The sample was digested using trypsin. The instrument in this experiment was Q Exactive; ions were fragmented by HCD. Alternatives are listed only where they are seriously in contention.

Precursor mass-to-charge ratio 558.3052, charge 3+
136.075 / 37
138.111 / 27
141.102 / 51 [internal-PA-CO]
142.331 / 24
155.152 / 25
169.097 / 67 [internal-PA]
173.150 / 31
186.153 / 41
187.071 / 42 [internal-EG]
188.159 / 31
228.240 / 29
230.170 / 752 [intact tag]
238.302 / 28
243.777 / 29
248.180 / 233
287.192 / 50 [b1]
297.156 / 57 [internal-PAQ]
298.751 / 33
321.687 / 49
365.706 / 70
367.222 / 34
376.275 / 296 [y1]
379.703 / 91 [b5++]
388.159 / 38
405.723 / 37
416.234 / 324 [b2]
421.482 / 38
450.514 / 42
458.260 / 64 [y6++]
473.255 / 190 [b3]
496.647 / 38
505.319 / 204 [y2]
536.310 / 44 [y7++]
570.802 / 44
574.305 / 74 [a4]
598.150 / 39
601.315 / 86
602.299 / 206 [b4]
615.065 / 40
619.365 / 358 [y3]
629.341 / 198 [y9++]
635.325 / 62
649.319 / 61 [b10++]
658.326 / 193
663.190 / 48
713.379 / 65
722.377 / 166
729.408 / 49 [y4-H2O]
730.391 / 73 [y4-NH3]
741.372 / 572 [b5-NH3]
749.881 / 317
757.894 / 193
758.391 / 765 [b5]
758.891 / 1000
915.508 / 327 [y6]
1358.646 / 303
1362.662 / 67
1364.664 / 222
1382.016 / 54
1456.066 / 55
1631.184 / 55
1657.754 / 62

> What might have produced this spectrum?
[TMT6plex]-GEGERPAQNEK[TMT6plex] 99%

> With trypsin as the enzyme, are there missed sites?
The peptide contains none.

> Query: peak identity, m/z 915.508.
Assignment for m/z 915.508: y6, i.e. the last 6 residues (PAQNEK), charge 1+.

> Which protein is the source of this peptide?
Heterogeneous nuclear ribonucleoprotein M (HNRNPM, P52272), residues 38 to 48.